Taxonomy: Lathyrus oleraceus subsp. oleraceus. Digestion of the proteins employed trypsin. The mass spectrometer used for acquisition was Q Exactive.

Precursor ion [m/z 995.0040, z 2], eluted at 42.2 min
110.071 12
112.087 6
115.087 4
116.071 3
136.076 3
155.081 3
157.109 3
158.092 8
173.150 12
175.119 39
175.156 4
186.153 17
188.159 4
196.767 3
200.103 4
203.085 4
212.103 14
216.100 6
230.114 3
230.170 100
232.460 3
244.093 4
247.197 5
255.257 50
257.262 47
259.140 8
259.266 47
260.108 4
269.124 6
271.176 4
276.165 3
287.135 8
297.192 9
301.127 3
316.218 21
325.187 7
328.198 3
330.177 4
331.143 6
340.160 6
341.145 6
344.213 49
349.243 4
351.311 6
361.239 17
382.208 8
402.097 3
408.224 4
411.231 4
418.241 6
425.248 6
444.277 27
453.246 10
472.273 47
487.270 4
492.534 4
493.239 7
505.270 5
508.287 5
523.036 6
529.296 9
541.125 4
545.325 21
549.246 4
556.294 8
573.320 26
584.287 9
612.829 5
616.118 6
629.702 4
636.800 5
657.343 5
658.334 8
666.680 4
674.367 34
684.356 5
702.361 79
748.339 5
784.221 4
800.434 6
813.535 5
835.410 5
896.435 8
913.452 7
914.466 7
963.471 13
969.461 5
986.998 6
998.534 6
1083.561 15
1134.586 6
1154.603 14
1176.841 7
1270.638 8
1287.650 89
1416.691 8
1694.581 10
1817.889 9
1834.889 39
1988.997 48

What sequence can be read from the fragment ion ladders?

The precursor ion at m/z 995.0040 carries charge 2+, so its neutral mass is 1987.993 Da.

y series | from C-terminus | start H2O + H+ (19.018):
y1 175.119: +156.101 = R
y2 276.165: +101.046 = T
y4 418.241: +142.076 = perhaps A + A
y5 505.270: +87.029 = S
y? 835.410: +330.140 = a stretch of undetermined residues
y? 963.471: +128.061 = perhaps Q, or A + G (order unknown)
y? 1287.650: +324.179 = a stretch of undetermined residues
y? 1416.691: +129.041 = E
Remainder from the last y ion to MH+: 572.31 = a stretch of undetermined residues

b series, reading in from the N-terminus, initial value a proton (1.007):
b1 344.213: +343.206 = N with the terminal +229.16
b2 472.273: +128.060 = Q
b3 573.320: +101.047 = T
b4 702.361: +129.041 = E
b? 913.452: +211.091 = perhaps N + P (order unknown)
b? 1083.561: +170.109 = perhaps A + V, or G + L/I (order unknown)
b? 1154.603: +71.042 = A

Across the two ladders, b 913.452 to the complement of y 963.471: 113.09 = L/I
Across the two ladders, b 1083.561 to the complement of y 963.471: 57.02 = G

These singly charged ions give only part of the sequence: (tmt)-NQTE<211.091>LGA<330.140>S<142.076>TR. Each L may be isoleucine.

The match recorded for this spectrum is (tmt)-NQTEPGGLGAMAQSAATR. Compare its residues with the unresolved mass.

PGG accounts for the 211.091 gap (calc. 211.096).
MAQ accounts for the 330.140 gap (calc. 330.136).
AA accounts for the 142.076 gap (calc. 142.074).
The peptide's calculated mass is 1987.995 Da.

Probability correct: 99%
Labelled peaks: 230.170 (cleaved tag), 1287.650 (y14), 702.361 (b4), 344.213 (b1), 1988.997 (precursor), 472.273 (b2), 175.119 (y1), 674.367 (a4), 444.277 (a2), 573.320 (b3), 545.325 (a3), 316.218 (a1), 1083.561 (b9), 212.103 (int. PGG), 1154.603 (b10), 963.471 (y10), 453.246 (int. PGGLGA), 287.135 (int. AQS), 382.208 (int. PGGLG), 556.294 (b3-NH3), 896.435 (b7-NH3), 158.092 (y1-NH3), 1416.691 (y15), 259.140 (y2-NH3), 325.187 (int. PGGL), 913.452 (b7), 269.124 (int. AQS-H2O), 418.241 (y4), 216.100 (int. QS), 112.087 (Imm-R-NH3), 341.145 (int. EPGG), 331.143 (int. MAQ), 835.410 (y8), 684.356 (b4-H2O), 505.270 (y5), 330.177 (y3-NH3), 200.103 (int. AQ), 260.108 (int. GAM), 203.085 (int. AM), 230.114 (int. QT), 276.165 (y2), 155.081 (int. PG), 157.109 (y1-H2O)